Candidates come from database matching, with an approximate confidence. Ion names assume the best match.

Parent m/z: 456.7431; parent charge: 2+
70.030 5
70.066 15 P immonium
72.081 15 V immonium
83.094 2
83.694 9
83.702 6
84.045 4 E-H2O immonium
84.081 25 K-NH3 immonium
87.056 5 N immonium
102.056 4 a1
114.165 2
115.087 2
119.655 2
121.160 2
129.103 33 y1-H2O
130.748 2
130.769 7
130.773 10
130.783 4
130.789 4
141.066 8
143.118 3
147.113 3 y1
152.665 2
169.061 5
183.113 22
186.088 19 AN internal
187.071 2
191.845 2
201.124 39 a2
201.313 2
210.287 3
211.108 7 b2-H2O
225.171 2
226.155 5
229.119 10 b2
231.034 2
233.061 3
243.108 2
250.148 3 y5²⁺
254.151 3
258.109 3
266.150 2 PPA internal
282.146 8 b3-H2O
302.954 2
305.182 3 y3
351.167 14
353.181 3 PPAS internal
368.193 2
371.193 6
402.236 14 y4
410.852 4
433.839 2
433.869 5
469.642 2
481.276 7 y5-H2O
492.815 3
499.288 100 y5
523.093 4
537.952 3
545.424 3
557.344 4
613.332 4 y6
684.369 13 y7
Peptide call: EVANPPASK
Certainty: confident
Molecular formula: C39H65N11O14
Calculated monoisotopic mass: 911.4712 Da
Mass error: +0.4 ppm
Bonds covered: 6 of 8
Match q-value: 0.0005
Observed mass: 911.472 Da
Residues the ladder does not order: E1-V2, A7-S8

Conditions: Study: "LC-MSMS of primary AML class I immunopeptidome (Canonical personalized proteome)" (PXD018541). The sample derives from Homo sapiens. Recorded for this sample: material: leukemic blasts; clinical group: acute myeloid leukemia; extract: MHC class I peptides. No protease was added before measurement. Instrument = Q Exactive HF.